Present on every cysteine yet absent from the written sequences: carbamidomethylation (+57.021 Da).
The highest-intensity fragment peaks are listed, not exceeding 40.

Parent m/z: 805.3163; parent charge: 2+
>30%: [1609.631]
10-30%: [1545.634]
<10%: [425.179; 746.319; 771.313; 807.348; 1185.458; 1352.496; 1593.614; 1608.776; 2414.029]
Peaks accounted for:
y6 771.313
y10 1352.496
b9 1185.458
parent 1609.631
Candidates, best first: {"KECEEYCSVM[Oxidation]MK": "low, 45%", "KECEEYCSVMM[Oxidation]K": "low, 45%"}
Same sequence; the site is what is uncertain.
Observed mass: 1608.618 Da

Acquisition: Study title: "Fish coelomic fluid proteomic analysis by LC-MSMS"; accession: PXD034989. Enzyme used for proteolysis: trypsin. Instrument: timsTOF Pro.